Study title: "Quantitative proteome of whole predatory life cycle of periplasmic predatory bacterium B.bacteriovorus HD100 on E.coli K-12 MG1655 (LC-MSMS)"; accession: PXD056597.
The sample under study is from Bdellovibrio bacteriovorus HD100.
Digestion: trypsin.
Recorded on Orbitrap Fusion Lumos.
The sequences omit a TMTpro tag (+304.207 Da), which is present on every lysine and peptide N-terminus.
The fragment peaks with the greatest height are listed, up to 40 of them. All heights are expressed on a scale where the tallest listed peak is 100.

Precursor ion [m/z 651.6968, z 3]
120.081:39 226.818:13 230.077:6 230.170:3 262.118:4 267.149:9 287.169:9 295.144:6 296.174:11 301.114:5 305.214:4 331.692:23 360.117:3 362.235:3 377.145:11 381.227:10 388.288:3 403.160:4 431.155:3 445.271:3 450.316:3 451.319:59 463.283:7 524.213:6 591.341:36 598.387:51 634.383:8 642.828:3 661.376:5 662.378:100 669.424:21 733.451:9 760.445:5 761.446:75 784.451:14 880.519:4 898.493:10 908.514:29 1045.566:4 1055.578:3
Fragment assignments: {"451.319": "y1+", "598.387": "y2+", "669.424": "y3+", "784.451": "y4+", "898.493": "y5+", "1045.566": "y6+", "362.235": "b1+", "463.283": "b2+", "591.341": "b3+", "662.378": "b4+", "761.446": "b5+", "908.514": "b6+", "1055.578": "b7+", "445.271": "b2-H2O+", "634.383": "a4+", "733.451": "a5+", "880.519": "a6+", "230.077": "internal ND", "262.118": "internal FN", "267.149": "internal FF-CO", "295.144": "internal FF", "301.114": "internal NDA", "377.145": "internal FND", "524.213": "internal FFND", "120.081": "F immonium", "305.214": "intact tag"}
Proposed peptide: GTQAVFFNDAFK
P(correct): 99%
Elemental formula: C79[13C]14H139N17[15N]4O24 | Calculated monoisotopic mass: 1952.0653 Da | Intensity explained: 84% | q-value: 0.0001 | Protein: uroporphyrinogen decarboxylase (hemE, Q6MHT6) | Residues whose order the peaks leave open: none